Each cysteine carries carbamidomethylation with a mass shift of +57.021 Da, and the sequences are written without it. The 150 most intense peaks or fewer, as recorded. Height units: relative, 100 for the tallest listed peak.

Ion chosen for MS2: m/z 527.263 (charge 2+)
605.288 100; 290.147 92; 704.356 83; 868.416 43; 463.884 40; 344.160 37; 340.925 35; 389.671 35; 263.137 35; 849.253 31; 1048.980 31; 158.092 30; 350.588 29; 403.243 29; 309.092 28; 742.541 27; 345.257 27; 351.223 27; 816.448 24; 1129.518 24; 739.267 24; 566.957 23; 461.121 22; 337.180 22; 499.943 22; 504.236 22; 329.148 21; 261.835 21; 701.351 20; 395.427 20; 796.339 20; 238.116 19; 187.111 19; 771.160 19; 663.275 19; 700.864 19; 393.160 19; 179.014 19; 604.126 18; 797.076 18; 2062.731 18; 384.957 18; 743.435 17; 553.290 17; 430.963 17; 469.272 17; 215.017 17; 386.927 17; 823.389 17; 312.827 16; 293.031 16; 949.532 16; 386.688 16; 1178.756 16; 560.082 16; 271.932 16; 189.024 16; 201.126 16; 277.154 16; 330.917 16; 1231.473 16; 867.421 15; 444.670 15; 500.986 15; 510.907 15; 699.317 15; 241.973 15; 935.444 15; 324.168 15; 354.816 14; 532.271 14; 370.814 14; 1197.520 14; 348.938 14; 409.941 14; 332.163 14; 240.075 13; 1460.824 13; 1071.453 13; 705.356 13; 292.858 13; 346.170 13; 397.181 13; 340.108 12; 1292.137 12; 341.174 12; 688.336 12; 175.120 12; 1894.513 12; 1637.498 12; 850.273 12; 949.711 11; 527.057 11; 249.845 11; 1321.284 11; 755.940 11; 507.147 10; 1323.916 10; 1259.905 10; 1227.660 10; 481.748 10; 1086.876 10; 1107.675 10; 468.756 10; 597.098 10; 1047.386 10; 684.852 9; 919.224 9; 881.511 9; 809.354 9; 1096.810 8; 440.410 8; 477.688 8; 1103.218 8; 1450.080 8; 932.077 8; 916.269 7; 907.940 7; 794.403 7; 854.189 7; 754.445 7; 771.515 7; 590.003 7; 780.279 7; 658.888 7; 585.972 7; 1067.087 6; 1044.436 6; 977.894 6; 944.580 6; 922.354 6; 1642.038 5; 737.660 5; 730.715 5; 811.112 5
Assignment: SVYVTVDDR
Match confidence: 0.99
Mods: none
Monoisotopic mass: 1052.5138 Da
Bond coverage: 6 of 8
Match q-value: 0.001
Source protein: CARDB domain-containing protein (VNG_0001H, Q9HT04)
Position in protein: 137-145
Measured neutral mass: 1052.511 Da
Annotated peaks: 158.092 y1-NH3, 175.120 y1, 187.111 b2, 290.147 y2, 332.163 b3-H2O, 504.236 y4, 532.271 b5-H2O, 605.288 y5, 704.356 y6, 705.356 y6 isotope, 867.421 y7

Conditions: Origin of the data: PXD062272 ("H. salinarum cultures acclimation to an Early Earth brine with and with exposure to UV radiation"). Origin (species): Halobacterium salinarum NRC-1. Experimental condition: strain: NRC-1; material: cell envelope extract; extract: cell envelope proteins, tryptic digest. Proteolysis: trypsin. The experiment used maXis as its mass spectrometer.